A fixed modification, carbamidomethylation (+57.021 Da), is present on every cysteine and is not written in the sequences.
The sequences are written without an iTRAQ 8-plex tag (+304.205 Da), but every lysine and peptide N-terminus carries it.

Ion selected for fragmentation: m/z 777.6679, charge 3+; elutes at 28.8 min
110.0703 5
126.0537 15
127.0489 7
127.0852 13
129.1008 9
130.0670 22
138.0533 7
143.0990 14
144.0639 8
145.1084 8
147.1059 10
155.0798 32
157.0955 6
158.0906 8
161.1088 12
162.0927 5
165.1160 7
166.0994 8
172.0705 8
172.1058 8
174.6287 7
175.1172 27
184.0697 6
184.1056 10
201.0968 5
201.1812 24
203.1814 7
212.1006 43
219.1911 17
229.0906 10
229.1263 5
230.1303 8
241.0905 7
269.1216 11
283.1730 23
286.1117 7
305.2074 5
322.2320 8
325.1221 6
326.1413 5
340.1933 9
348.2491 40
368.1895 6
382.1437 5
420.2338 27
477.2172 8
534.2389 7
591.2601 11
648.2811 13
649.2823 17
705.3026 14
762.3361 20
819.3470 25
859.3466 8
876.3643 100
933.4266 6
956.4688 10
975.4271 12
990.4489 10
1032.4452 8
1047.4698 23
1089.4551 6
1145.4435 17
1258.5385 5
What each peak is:
| m/z | ion |
|---|---|
| 175.1172 | y1 |
| 477.2172 | y5 |
| 534.2389 | y6 |
| 591.2601 | y7 |
| 648.2811 | y8 |
| 705.3026 | y9 |
| 819.3470 | y11 |
| 876.3643 | y12 |
| 975.4271 | y13 |
| 1032.4452 | y14 |
| 1089.4551 | y15 |
| 420.2338 | b1 |
| 1145.4435 | b9 |
| 158.0906 | y1-NH3 |
| 859.3466 | y12-NH3 |
| 649.2823 | b3-H3PO4 |
| 933.4266 | b7-H3PO4 |
| 990.4489 | b8-H3PO4 |
| 1047.4698 | b9-H3PO4 |
| 127.0852 | internal GP-CO |
| 129.1008 | internal GV-CO |
| 155.0798 | internal GP |
| 157.0955 | internal GV |
| 172.0705 | internal GGG |
| 212.1006 | internal GGP |
| 229.0906 | internal GGGG |
| 269.1216 | internal GGGP |
| 368.1895 | internal PGGVG |
| 305.2074 | whole tag |
Call: DCS(ph)LGGGGGPGGVGGGGGGGGGGMR
Conf.: 99%
PTMs: phosphorylation on S3
Theoretical neutral mass: 2329.9836 Da
Error: -0.7 ppm
Share of listed intensity explained: 57%
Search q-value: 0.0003
Neutral mass: 2329.982 Da
Order not fixed by the main ion series: C2-G9, G21-M24

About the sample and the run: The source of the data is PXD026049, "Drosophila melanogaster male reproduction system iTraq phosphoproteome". The sample was taken from Drosophila melanogaster. The study asks how Wolbachia (wMel) infection changes the phosphoproteome of the male reproductive system of Drosophila melanogaster, in relation to spermatogenesis. Male reproductive systems from Wolbachia-infected flies and uninfected (Wolbachia-free) flies were compared in three biological replicates each using iTRAQ labelling and phosphopeptide enrichment. Digestion enzyme: trypsin. Fragmentation by HCD; spectra measured on Q Exactive HF.